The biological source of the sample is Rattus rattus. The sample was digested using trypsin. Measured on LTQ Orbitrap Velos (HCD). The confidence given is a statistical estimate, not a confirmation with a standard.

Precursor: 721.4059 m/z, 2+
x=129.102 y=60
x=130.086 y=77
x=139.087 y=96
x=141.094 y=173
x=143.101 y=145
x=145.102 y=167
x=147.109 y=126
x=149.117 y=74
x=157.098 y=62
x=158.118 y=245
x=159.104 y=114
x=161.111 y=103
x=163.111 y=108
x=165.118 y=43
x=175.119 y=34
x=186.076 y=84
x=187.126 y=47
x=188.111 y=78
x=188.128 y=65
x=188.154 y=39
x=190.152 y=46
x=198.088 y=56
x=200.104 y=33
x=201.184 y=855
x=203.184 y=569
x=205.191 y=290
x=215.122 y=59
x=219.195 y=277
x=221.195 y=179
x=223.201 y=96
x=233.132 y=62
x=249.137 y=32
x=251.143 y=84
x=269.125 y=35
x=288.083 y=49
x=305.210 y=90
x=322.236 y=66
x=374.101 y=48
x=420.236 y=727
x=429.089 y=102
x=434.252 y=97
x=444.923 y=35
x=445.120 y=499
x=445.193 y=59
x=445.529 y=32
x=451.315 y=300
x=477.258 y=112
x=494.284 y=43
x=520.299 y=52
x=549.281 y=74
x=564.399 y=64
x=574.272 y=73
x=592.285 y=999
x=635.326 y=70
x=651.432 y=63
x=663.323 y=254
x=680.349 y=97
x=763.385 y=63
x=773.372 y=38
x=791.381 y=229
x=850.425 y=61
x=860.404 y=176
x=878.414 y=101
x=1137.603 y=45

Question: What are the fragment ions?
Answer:
y1 +K[+304.2054]: 451.315
y2 +L: 564.399
y3 +S: 651.432
b1 +[+304.2054]-D: 420.236
b2 +G: 477.258
b3 +D: 592.285
b4 +A: 663.323
b5 +Q: 791.381
b6 +S: 878.414
b3-H2O: 574.272
b5-H2O: 773.372
b6-H2O: 860.404
a4: 635.326
a5: 763.385
a6: 850.425
tag ion: 305.210

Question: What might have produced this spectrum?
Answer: [+304.2054]-DGDAQSLK[+304.2054]
Confidence in the match: secure
Other candidates: none close

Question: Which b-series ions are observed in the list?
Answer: b1, b2, b3, b4, b5 and b6.

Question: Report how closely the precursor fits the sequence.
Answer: Referenced to the computed m/z of 721.4090, the error is -4.3 ppm.